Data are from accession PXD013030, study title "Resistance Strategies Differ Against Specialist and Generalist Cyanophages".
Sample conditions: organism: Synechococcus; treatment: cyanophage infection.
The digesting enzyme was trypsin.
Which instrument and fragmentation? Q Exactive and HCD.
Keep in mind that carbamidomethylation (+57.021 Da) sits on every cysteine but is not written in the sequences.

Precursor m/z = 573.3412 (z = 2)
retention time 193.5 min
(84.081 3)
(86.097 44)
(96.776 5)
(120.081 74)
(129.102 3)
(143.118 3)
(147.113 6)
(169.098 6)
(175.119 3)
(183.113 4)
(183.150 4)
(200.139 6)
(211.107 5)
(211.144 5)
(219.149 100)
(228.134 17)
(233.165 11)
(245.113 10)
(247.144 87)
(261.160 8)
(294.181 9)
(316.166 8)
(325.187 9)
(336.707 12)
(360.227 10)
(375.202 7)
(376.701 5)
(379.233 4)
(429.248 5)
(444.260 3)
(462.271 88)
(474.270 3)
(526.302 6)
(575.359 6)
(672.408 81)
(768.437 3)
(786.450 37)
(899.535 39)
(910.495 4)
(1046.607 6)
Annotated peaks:
147.113: y1+ +K
294.181: y2+ +F
462.271: y4+ +PA
575.359: y5+ +I
672.408: y6+ +P
336.707: y6++
786.450: y7+ +N
899.535: y8+ +L
1046.607: y9+ +F
247.144: b2+ +VF
360.227: b3+ +L
474.270: b4+ +N
129.102: y1-H2O+
444.260: y4-H2O+
219.149: a2+
169.098: int(PA)
183.150: int(PI-CO)
200.139: int(LN-CO)
211.144: int(PI)
228.134: int(LN)
233.165: int(FL-CO)
261.160: int(FL)
316.166: int(PAF)
325.187: int(LNP)
375.202: int(FLN)
379.233: int(PIPA)
429.248: int(IPAF)
526.302: int(PIPAF)
84.081: imm. K-NH3
86.097: imm. L/I
120.081: imm. F
Putative peptide: VFLNPIPAFK (near certain)
Modified residues: none; Elemental formula: C58H88N12O12; Theoretical neutral mass: 1144.6645 Da; Explained intensity: 94%; Cleavage: one end was not made by the enzyme; Stretches of unproven order: P7-A8